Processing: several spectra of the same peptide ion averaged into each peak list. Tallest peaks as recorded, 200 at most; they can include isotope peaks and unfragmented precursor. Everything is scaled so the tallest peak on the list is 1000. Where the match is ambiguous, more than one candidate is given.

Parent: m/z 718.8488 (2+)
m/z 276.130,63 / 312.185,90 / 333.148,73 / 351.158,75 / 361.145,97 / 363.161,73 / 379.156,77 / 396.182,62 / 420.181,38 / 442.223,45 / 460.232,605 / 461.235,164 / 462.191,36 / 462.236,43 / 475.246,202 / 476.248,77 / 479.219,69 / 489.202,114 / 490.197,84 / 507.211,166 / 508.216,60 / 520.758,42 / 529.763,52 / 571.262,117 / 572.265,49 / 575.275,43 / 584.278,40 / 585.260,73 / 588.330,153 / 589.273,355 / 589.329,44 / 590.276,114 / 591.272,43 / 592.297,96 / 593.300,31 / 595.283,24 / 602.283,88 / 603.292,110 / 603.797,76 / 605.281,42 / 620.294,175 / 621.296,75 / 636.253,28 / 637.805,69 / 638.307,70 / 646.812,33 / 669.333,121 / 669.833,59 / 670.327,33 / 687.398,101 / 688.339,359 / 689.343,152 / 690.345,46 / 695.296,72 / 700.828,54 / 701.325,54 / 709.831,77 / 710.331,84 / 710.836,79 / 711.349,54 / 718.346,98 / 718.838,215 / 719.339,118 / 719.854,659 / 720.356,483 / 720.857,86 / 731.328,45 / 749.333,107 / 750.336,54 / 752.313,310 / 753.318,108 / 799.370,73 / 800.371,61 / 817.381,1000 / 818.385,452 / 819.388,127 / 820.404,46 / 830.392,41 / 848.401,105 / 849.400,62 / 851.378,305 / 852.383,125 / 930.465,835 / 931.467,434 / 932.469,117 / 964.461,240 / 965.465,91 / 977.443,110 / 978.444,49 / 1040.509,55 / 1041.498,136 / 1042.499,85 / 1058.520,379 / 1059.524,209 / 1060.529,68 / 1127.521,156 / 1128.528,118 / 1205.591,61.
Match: GSSFQIEVEPTDK, 99%
Modifications: none; Formula: C62H97N15O24; Theoretical neutral mass: 1435.6831 Da; Intensity explained: 68%; Backbone bonds with an ion: 8 of 12
Assigned peaks: 460.232: y4, 589.273: y5, 688.339: y6, 817.381: y7, 930.465: y8, 1058.520: y9, 529.763: y9(2+), 1205.591: y10, 603.292: y10(2+), 646.812: y11(2+), 379.156: b4, 507.211: b5, 620.294: b6, 749.333: b7, 848.401: b8, 977.443: b9, 442.223: y4-H2O, 571.262: y5-H2O, 799.370: y7-H2O, 1040.509: y9-H2O, 1041.498: y9-NH3, 520.758: y9-H2O(2+), 637.805: y11-H2O(2+), 361.145: b4-H2O, 489.202: b5-H2O, 602.283: b6-H2O, 731.328: b7-H2O, 830.392: b8-H2O, 351.158: a4, 479.219: a5, 592.297: a6, 820.404: a8, 709.831: precursor-H2O(2+), 710.331: precursor-NH3(2+), 718.838: precursor(2+), 276.130: int(FQ), 363.161: int(SFQ), 476.248: int(SFQI), 461.235: y4 13C, 462.236: y4 13C2, 508.216: b5 13C, 572.265: y5-H2O 13C, 590.276: y5 13C, 591.272: y5 13C2, 593.300: a6 13C, 603.797: y10(2+) 13C, 621.296: b6 13C, 638.307: y11-H2O(2+) 13C, 689.343: y6 13C, 690.345: y6 13C2, 710.836: precursor-NH3(2+) 13C, 711.349: precursor-NH3(2+) 13C2, 719.339: precursor(2+) 13C, 750.336: b7 13C, 800.371: y7-H2O 13C, 818.385: y7 13C, 819.388: y7 13C2, 849.400: b8 13C, 931.467: y8 13C, 932.469: y8 13C2, 978.444: b9 13C, 1042.499: y9-NH3 13C, 1059.524: y9 13C, 1060.529: y9 13C2

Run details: Organism(s): Zea mays. How were the ions fragmented? By CID.